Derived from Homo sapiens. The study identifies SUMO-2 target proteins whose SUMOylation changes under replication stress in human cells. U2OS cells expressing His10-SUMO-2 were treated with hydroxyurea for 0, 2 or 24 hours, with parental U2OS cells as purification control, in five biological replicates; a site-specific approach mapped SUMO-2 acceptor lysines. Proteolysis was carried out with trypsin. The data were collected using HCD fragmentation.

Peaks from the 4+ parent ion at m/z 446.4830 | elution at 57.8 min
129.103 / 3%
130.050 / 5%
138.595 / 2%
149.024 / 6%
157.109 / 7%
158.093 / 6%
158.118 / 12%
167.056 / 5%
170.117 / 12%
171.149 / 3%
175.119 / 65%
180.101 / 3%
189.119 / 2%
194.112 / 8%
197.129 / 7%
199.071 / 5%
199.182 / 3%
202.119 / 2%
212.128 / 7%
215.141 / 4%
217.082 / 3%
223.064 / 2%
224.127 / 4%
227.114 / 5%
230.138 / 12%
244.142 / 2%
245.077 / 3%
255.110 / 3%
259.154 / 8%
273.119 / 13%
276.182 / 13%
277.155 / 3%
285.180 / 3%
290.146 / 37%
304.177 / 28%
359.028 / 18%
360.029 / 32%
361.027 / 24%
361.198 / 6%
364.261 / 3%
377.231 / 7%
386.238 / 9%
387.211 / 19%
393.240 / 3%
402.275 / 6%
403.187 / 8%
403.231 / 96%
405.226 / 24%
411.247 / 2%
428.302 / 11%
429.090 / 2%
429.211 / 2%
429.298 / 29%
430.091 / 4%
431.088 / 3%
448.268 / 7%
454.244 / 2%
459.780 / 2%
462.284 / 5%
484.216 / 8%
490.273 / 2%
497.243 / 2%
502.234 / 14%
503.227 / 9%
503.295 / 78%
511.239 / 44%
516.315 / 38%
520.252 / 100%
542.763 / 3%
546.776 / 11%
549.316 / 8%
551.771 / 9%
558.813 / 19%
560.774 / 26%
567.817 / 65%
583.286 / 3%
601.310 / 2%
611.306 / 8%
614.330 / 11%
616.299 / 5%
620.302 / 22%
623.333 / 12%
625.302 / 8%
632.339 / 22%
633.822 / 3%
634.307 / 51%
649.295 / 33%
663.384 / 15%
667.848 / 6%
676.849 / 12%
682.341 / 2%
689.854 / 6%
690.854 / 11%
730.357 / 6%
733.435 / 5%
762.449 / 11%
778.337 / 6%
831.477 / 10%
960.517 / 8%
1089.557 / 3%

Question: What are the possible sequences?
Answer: {"RFTDEESRVFLLDR": "confident, 99%"}

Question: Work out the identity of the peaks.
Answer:
157.11  y1-H2O
158.09  y1-NH3
175.12  y1
194.11  b3-H2O++
199.07  internal TD-H2O
202.12  y3++
217.08  internal TD
244.14  internal SR
245.08  internal DE
273.12  y2-NH3
276.18  a2
290.15  y2
304.18  b2
377.23  a3
387.21  b3-H2O
403.23  y3
405.23  b3
459.78  y7++
503.23  b4-NH3
503.30  y8++
511.24  b8++
516.32  y4
520.25  b4
551.77  b9-H2O++
558.81  y9-H2O++
560.77  b9++
567.82  y9++
623.33  y10-H2O++
625.30  b10-H2O++
632.34  y10++
634.31  b10++
649.30  b5
663.38  y5
682.34  b11-NH3++
689.85  y11++
690.85  b11++
762.45  y6
778.34  b6